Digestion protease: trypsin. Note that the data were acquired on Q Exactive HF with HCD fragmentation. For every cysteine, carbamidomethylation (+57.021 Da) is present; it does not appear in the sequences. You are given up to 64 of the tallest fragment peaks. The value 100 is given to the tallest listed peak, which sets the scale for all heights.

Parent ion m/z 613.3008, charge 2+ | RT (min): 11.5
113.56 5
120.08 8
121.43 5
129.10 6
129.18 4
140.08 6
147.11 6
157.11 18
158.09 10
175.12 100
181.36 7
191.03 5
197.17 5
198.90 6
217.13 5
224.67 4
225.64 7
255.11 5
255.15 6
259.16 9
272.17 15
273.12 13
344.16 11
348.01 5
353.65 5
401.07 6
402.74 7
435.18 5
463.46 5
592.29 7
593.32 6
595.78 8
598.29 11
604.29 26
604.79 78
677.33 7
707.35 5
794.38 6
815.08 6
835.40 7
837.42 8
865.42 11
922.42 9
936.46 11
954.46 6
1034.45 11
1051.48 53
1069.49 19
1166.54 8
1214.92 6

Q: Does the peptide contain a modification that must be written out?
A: No, there is none to report.

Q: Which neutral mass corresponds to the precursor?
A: In daltons, 1224.587, from (m/z − 1.00728) × 2.

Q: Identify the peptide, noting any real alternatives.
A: RFSSAASSAADR (99%)

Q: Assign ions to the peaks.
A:
* 175.12 = y1
* 677.33 = y7
* 835.40 = y9
* 922.42 = y10
* 1069.49 = y11
* 707.35 = b7
* 794.38 = b8
* 865.42 = b9
* 936.46 = b10
* 1051.48 = b11
* 157.11 = y1-H2O
* 158.09 = y1-NH3
* 273.12 = y2-NH3
* 344.16 = y3-NH3
* 1034.45 = b11-NH3
* 837.42 = a9
* 604.29 = parent-H2O^2+
* 604.79 = parent-NH3^2+
* 120.08 = imm(F)

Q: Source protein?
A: Replicase polyprotein 1ab protein (AXX17_At2g42460, A0A178VWG8, Arabidopsis thaliana), residues 82 to 93 (shared; other genes: 2).